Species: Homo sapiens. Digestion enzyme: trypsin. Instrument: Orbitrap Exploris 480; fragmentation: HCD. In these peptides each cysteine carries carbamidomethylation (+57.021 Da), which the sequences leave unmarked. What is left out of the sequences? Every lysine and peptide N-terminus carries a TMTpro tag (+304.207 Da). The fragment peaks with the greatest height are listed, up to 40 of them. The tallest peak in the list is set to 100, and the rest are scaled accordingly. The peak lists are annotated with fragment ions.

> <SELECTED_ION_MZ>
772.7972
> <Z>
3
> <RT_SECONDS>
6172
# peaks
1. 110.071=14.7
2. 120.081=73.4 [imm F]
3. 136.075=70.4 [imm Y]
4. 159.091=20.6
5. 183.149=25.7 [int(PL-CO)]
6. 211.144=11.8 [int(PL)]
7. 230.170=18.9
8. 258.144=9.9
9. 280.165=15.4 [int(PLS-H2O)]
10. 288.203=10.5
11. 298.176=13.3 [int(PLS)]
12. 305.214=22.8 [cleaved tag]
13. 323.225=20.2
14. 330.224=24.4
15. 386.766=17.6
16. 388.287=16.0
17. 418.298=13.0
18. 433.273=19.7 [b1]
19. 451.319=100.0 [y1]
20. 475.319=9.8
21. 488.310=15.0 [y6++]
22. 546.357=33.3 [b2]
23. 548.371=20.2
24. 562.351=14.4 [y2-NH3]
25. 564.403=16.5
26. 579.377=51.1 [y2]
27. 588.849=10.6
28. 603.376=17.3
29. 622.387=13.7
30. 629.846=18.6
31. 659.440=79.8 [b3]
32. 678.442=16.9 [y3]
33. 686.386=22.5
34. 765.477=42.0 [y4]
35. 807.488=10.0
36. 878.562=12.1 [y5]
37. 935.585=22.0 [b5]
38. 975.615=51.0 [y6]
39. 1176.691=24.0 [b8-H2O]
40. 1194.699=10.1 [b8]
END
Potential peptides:
1. QILLYSATFPLSVQK (99%)
Modified residues: only the fixed ones
Formula: C97[13C]14H180N20[15N]4O28
Bonds covered: 11 of 14
Protein's organism: Homo sapiens
Neutral mass: 2315.370 Da